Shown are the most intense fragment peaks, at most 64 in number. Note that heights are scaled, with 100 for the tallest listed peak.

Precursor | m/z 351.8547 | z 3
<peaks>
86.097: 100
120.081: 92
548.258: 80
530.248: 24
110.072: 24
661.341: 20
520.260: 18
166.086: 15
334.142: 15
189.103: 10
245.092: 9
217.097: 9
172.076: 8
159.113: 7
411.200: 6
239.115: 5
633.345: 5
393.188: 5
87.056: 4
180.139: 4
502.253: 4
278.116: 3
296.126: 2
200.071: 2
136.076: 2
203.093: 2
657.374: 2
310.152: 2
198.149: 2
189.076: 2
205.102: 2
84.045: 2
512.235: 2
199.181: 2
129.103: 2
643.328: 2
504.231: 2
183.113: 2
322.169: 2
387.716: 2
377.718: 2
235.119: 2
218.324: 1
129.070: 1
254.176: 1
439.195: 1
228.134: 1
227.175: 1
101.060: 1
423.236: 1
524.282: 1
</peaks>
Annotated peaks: 166.086 y_1 +F, 239.115 b_2 +HT, 310.152 b_3 +A, 411.200 b_4 +T, 548.258 b_5 +H, 661.341 b_6 +I, 387.716 b_7^2 +L, 393.188 b_4-H2O, 530.248 b_5-H2O, 643.328 b_6-H2O, 322.169 b_6-H2O^2, 520.260 a_5, 633.345 a_6, 199.181 int. IL-CO, 227.175 int. IL, 228.134 int. LN, 423.236 int. ATHI, 86.097 immonium L/I, 87.056 immonium N, 110.072 immonium H, 120.081 immonium F
First choice: HTATHILNF, 99%
Calculated mass: 1052.5403 Da | Mass error: +1.8 ppm | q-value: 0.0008 | Protein: Alanine--tRNA ligase, cytoplasmic (AARS1, P49588) | Position in protein: 605-613 | Taxon: Homo sapiens | Precursor neutral mass: 1052.542 Da

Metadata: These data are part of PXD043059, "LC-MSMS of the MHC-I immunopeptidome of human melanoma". The sample originates from Homo sapiens. Sample details: extract: MHC class I immunoprecipitated peptides. Digestion enzyme: none used. Which instrument? orbitrap.